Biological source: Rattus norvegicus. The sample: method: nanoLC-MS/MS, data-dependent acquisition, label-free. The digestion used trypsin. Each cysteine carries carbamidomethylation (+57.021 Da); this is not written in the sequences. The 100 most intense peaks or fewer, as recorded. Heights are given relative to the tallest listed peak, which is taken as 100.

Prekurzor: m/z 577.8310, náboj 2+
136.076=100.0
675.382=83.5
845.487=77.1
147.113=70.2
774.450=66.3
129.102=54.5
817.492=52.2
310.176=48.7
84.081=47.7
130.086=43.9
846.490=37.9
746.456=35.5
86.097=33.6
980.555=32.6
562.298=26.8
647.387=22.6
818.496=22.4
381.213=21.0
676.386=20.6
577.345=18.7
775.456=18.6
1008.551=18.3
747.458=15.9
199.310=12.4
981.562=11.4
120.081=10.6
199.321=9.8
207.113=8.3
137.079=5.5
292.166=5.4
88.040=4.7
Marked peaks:
y1+ +K: 147.113
y2+ +Y: 310.176
y3+ +A: 381.213
b4+: 562.298
b5+ +L: 675.382
b6+ +V: 774.450
b7+ +A: 845.487
b8+ +Y: 1008.551
y1-H2O+: 129.102
y1-NH3+: 130.086
y2-H2O+: 292.166
a5+: 647.387
a6+: 746.456
a7+: 817.492
a8+: 980.555
Imm-K-NH3: 84.081
Imm-L/I: 86.097
Imm-Y: 136.076
Imm-Y isotope: 137.079
b5+ isotope: 676.386
a6+ isotope: 747.458
b6+ isotope: 775.456
a7+ isotope: 818.496
b7+ isotope: 846.490
a8+ isotope: 981.562
Top candidate: RELYLVAYK (very strong)
PTMs: none
Precursor error: -1.8 ppm
Stretches of unproven order: R1-Y4